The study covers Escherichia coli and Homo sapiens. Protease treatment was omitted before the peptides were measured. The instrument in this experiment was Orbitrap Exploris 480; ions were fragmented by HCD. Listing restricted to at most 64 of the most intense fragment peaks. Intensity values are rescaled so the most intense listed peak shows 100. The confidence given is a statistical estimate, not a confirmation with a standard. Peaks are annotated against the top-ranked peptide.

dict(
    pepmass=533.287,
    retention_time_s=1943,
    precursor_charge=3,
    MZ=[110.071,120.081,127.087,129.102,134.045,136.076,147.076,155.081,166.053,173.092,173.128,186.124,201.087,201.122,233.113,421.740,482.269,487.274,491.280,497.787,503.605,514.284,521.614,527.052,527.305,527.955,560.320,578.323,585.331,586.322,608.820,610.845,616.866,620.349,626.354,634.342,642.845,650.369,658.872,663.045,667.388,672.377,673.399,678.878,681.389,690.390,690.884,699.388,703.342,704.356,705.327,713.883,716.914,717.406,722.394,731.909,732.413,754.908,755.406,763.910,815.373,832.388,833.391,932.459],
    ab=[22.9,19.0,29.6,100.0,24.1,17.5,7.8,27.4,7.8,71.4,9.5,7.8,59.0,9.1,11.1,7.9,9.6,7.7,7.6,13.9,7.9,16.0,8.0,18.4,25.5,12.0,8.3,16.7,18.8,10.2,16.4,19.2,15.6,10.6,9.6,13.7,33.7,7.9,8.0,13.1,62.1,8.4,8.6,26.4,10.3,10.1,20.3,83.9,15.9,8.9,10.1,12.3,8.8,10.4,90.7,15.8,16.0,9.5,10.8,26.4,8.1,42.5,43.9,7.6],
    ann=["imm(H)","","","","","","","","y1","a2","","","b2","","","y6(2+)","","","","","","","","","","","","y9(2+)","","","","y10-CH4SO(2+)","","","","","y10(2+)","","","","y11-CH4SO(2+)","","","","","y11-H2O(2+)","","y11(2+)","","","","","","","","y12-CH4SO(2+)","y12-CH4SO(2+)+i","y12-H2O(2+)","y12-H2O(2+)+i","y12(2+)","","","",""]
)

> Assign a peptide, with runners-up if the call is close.
1. AELEALERRVHKM(ox) 99%

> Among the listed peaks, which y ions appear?
y1, y6, y9, y10, y11 and y12.

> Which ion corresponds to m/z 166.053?
Peak m/z 166.053 -> y1: the last residue (M), charge 1+.